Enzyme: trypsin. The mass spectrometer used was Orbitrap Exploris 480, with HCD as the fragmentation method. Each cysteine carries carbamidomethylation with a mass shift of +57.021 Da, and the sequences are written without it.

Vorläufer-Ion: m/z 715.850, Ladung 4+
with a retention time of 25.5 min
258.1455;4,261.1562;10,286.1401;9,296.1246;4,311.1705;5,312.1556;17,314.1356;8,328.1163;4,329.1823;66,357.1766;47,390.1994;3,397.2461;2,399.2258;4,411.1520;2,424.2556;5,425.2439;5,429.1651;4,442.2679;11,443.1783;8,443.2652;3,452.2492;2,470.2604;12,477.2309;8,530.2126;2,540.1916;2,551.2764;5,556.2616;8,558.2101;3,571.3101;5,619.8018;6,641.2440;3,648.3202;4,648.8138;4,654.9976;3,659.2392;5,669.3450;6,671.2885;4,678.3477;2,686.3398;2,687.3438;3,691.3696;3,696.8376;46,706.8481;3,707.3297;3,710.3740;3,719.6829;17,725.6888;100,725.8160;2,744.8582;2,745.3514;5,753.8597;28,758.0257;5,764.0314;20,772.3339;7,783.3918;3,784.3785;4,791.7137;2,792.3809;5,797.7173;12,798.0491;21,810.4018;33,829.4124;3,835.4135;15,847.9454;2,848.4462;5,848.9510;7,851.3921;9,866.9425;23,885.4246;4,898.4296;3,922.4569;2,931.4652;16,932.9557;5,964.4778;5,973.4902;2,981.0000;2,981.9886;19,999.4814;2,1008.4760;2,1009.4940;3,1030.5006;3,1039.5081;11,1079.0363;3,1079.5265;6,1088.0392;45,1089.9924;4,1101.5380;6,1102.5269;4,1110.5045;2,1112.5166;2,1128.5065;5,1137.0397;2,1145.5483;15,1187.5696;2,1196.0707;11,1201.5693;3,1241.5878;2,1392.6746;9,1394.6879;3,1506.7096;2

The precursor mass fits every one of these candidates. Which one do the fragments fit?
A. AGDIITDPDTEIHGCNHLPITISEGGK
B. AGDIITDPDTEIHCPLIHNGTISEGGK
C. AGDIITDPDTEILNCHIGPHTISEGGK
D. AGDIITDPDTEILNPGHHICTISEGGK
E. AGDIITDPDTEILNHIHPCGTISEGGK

It is D, AGDIITDPDTEILNPGHHICTISEGGK. A count of matched b and y ions gives 26 for A, 26 for B, 30 for C, 36 for D and 30 for E.

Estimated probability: 99%
Peaks accounted for: y3 (261.1562); internal GDI (286.1401); internal TDP-H2O (296.1246); internal TDP (314.1356); internal DPD (328.1163); a4 (329.1823); b4 (357.1766); y4 (390.1994); internal GDII (399.2258); internal TDPD (429.1651); a5 (442.2679); internal PDTE (443.1783); b5-H2O (452.2492); b5 (470.2604); y5 (477.2309); y10(2+) (551.2764); internal PDTEI (556.2616); b6 (571.3101); y11(2+) (619.8018); y12(2+) (648.3202); y18(3+) (654.9976); internal PDTEIL (669.3450); b7 (686.3398); y7 (691.3696); y13(2+) (696.8376); y20(3+) (725.6888); y14-H2O(2+) (744.8582); y14-NH3(2+) (745.3514); y14(2+) (753.8597); y21(3+) (764.0314); b8 (783.3918); y22(3+) (797.7173); y22(3+)+i (798.0491); y15(2+) (810.4018); y23(3+) (835.4135); y8 (851.3921); y16(2+) (866.9425); b9 (898.4296); y17-H2O(2+) (922.4569); y17(2+) (931.4652); y9 (964.4778); y18-NH3(2+) (973.4902); y18(2+) (981.9886); b10 (999.4814); y19-H2O(2+) (1030.5006); y19(2+) (1039.5081); y20-H2O(2+) (1079.0363); y20-NH3(2+) (1079.5265); y20(2+) (1088.0392); y10 (1101.5380); b11-H2O (1110.5045); b11 (1128.5065); y21-NH3(2+) (1137.0397); y21(2+) (1145.5483); y22-NH3(2+) (1187.5696); y22(2+) (1196.0707); b12 (1241.5878); y13 (1392.6746); y14 (1506.7096)